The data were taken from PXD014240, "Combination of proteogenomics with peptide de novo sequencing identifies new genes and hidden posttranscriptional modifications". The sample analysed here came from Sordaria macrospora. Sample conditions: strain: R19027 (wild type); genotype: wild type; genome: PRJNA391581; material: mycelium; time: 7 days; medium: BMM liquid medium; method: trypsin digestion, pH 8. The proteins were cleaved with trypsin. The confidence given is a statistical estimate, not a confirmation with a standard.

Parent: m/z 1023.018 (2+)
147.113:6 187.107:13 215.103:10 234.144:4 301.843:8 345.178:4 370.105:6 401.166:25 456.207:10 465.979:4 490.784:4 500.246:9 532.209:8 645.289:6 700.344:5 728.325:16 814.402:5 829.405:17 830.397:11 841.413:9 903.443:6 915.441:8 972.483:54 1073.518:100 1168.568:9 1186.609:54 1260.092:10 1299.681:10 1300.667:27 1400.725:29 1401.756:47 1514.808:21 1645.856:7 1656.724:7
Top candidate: DVADMLTLLTGTNLSHESK
Probability correct: 99%
Modifications: none; Chemical formula: C86H145N23O32S; Theoretical neutral mass: 2044.0147 Da; Intensity explained: 65%; Bond coverage: 13 of 18; Protein: Amidase domain-containing protein (SMACR_07005, A0A8S8ZT19); Location: 326-344; Stretches of unproven order: D1-V2, A3-D4, N13-S15, H16-E17
Matched peaks: 1073.518 y10 | 972.483 y9 | 1186.609 y11 | 1400.725 y13 | 401.166 b4 | 728.325 b7-18 | 187.107 a2 | 215.103 b2 | 1299.681 y12 | 841.413 b8-18 | 500.246 y4 | 532.209 b5 | 915.441 y8 | 147.113 y1 | 645.289 b6 | 814.402 y7 | 345.178 y3-18 | 234.144 y2